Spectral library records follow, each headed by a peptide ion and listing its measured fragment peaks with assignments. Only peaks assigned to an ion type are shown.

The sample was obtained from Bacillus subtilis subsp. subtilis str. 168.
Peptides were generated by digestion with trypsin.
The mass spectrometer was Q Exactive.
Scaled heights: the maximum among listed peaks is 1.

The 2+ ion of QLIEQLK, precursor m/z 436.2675
147.113/1.00[y1]  517.299/0.99[y4]  129.102/0.83[y1-18]  630.382/0.83[y5]
594.325/0.59[b5-18]  224.140/0.58[b2-18]  260.197/0.56[y2]  130.086/0.51[y1-17]
214.155/0.51[a2]  499.288/0.49[y4-18]  466.267/0.36[b4-18]  101.072/0.28[a1]
388.256/0.22[y3]  337.224/0.19[b3-18]  242.150/0.17[b2]  225.123/0.13[b2-17]
338.207/0.12[b3-17]  743.464/0.09[y6]  102.056/0.08[Imm-E]  242.185/0.08[y2-18]
484.278/0.08[b4]
Assignment confidence: 99%

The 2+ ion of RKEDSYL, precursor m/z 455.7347
136.076/1.00[Imm-Y]  132.102/0.33[y1]  751.373/0.33[a6]  529.276/0.22[b4]
779.371/0.12[b6]  616.308/0.10[b5]  295.165/0.08[y2]  598.293/0.03[b5-18]
414.243/0.03[b3]  102.056/0.02[Imm-E]
Assignment confidence: 95%

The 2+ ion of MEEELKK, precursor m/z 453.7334
129.102/1.00[y1-18]  104.053/0.82[Imm-M]  233.095/0.47[a2]  775.420/0.37[y6]
147.113/0.30[y1]  646.374/0.21[y5]  261.089/0.20[b2]  275.207/0.20[y2]
130.086/0.19[y1-17]  242.186/0.18[int. LK]  388.292/0.14[y3]  388.134/0.12[int. EEE]
517.337/0.08[y4]  259.092/0.07[int. EE]  102.055/0.05[Imm-E]  757.416/0.05[y6-18]
Assignment confidence: 99%